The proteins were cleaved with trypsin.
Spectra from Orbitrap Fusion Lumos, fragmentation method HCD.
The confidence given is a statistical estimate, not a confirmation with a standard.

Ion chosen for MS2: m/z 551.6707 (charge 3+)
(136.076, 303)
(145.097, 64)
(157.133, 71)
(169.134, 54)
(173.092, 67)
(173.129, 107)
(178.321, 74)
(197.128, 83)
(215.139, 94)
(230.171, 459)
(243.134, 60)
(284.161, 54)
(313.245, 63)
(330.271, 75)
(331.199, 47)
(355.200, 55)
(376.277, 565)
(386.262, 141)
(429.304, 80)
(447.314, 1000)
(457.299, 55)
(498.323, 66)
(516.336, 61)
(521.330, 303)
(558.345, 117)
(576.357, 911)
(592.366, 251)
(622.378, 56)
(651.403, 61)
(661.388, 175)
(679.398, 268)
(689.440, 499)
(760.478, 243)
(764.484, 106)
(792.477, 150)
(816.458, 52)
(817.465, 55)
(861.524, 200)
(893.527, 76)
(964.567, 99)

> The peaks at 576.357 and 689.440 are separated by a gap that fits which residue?
The difference is 113.083, which corresponds to leucine or isoleucine (L/I), residue mass 113.084.

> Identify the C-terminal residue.
That is lysine (K).

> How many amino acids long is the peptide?
11 amino acid residues.

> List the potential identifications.
1. YK(+229.16)ASITALEAK(+229.16) (99%)

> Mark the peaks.
136.08: imm. Y, 145.10: internal TA-CO, 173.09: internal TA, 197.13: internal IT-H2O, 215.14: internal IT, 230.17: intact tag, 243.13: internal LE, 331.20: b4-H2O 2+, 376.28: y1, 429.30: y2-H2O, 447.31: y2, 498.32: internal K(+229.16)AS-H2O, 516.34: internal K(+229.16)AS, 521.33: b2, 558.35: y3-H2O, 576.36: y3, 592.37: b3, 651.40: a4, 661.39: b4-H2O, 679.40: b4, 689.44: y4, 760.48: y5, 764.48: a5, 792.48: b5, 861.52: y6, 893.53: b6, 964.57: b7